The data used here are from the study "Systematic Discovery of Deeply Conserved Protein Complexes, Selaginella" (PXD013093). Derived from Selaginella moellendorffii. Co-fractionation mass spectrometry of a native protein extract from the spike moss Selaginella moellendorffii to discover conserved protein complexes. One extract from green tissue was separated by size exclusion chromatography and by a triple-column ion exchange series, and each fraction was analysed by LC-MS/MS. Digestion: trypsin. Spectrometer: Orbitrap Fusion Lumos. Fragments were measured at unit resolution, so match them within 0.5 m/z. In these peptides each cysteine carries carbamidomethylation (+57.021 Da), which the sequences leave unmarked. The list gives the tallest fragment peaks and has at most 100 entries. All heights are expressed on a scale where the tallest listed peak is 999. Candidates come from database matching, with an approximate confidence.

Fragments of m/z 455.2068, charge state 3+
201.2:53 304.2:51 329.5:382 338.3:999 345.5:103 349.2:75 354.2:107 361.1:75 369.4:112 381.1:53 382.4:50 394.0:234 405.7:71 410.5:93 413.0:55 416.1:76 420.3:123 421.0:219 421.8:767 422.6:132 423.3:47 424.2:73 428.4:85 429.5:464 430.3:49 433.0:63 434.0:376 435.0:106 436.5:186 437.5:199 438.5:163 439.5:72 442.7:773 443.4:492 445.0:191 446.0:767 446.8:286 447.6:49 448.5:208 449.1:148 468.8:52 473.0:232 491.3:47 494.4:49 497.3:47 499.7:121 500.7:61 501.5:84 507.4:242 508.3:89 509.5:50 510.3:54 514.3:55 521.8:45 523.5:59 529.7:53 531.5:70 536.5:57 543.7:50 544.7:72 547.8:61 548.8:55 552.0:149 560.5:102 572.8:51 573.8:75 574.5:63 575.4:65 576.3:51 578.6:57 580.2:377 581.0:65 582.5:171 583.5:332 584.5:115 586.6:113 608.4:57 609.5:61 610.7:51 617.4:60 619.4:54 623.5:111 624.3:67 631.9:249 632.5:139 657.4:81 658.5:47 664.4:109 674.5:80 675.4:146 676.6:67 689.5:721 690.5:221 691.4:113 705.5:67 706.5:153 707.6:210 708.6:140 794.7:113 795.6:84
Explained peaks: y3 +SSR 349.2; y5 +SA 507.4; y7 +PA 675.4; y7++ 338.3; b3 +HMF 416.1; b6 +SGE 689.5; b6++ 345.5; b8++ +PA 429.5; b9++ +S 473.0; b11++ +AS 552.0; b7++ or y8-H2O++ 394.0; y4 or b8-H2O++ 420.3; b6 isotope 690.5
Assignment: HMFSGEPASASSR
Reliability: 0.99
PTMs: none
Calculated monoisotopic mass: 1362.5986 Da
Cleavages seen: 6 of 12
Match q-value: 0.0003
Protein: V-type proton ATPase subunit F (SELMODRAFT_73696, D8QP39)
Protein positions: 119-131
Precursor neutral mass: 1362.599 Da
Residues the ladder does not order: H1-F3, S4-E6, P7-A8, S12-R13